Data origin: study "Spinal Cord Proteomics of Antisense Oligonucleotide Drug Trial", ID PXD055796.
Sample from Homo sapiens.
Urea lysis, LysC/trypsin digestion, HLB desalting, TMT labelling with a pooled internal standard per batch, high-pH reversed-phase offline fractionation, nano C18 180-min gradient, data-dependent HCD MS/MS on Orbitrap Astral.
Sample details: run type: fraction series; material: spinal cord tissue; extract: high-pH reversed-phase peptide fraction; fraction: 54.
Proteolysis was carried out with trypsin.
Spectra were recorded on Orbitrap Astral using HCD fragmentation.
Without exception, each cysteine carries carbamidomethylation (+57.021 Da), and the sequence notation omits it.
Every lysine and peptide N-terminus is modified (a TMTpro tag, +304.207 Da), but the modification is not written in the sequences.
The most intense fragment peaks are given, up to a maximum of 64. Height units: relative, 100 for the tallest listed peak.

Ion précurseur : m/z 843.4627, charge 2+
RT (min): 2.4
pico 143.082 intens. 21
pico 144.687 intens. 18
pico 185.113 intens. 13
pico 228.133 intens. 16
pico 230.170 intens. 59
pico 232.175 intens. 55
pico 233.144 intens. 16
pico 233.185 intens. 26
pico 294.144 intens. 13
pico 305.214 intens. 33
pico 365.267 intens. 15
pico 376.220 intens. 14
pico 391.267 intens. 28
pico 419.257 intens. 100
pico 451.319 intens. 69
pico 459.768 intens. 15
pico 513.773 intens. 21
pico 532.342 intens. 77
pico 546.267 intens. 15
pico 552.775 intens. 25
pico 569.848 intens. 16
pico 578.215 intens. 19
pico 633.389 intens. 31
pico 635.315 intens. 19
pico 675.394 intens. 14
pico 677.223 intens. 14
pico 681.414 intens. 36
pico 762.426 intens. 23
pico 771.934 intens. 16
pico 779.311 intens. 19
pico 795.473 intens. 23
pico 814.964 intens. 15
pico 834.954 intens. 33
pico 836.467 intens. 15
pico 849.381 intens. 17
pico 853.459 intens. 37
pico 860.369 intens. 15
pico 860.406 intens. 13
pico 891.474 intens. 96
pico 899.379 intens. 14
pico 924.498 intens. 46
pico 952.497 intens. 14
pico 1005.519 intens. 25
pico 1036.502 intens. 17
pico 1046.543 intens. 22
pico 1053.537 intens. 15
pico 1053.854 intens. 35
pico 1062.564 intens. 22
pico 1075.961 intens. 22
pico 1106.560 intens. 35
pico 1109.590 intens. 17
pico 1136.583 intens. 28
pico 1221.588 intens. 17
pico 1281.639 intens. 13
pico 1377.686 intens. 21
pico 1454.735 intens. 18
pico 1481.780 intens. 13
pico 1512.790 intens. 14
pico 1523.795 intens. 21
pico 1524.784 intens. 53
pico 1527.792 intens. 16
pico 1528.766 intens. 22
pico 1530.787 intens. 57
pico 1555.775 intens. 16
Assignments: 451.319 y1+; 681.414 y3+; 924.498 y5+; 1053.537 y6+; 419.257 b1+; 532.342 b2+; 633.389 b3+; 762.426 b4+; 891.474 b5+; 1005.519 b6+; 1106.560 b7+; 1036.502 y6-NH3+; 1136.583 y7-H2O+; 391.267 a1+; 834.954 precursor-NH3++; 305.214 cleaved tag
Potential peptides:
1. NLTEENTEK	0.99
PTMs: only the fixed ones
Monoisotopic mass: 1684.9129 Da
Matched intensity: 40%
Backbone bonds with an ion: 8 of 8
Observed mass: 1684.911 Da